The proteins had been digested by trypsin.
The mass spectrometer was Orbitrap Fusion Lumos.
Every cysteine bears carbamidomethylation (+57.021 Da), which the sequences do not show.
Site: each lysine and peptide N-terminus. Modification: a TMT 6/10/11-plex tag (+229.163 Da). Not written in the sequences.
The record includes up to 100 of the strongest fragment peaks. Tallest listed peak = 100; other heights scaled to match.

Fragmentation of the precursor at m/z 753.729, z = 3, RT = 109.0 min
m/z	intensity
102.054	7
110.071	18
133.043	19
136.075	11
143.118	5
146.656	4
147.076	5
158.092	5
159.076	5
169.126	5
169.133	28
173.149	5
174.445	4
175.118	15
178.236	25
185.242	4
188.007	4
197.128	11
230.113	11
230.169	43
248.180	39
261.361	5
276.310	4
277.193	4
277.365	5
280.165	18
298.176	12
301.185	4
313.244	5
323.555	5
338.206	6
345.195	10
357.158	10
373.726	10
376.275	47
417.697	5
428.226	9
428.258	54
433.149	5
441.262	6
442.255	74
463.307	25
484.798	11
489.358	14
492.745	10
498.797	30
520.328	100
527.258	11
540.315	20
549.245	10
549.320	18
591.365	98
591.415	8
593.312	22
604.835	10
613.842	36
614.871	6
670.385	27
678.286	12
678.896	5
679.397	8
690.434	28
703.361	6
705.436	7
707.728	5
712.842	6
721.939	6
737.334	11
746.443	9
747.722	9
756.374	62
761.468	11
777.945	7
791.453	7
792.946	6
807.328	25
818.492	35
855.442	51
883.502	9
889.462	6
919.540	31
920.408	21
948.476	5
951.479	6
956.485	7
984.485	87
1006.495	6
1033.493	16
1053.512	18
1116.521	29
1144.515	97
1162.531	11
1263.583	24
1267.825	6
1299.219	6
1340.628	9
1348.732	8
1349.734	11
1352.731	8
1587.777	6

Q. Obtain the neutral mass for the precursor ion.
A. The expression (m/z − 1.00728) × 3 evaluates to 2258.165 Da.

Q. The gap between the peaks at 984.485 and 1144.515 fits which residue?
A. Subtraction gives 160.030, which matches the residue mass of cysteine (C) with carbamidomethylation (160.031).

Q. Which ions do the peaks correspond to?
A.
ion	m/z
y1	376.28
y2	463.31
y3	520.33
y4	591.37
y5	690.43
y6	761.47
y7	818.49
y8	919.54
b3	593.31
b4	756.37
b5	855.44
b6	984.49
b7	1144.52
b9	1340.63
a6	956.49
a7	1116.52
precursor-H2O^3	747.72
int TG	159.08
int PV-CO	169.13
int PV	197.13
int TGA	230.11
int PVT-H2O	280.17
int PVT	298.18
int CPV	357.16
imm. E	102.05
imm. C(cam)	133.04
imm. Y	136.08
cleaved tag	230.17

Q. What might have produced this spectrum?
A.
1) AYEYVECPVTGAVAGSK	0.99

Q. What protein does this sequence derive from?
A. Holocytochrome c-type synthase (HCCS, A0ABI7VW96), residues 64 to 80.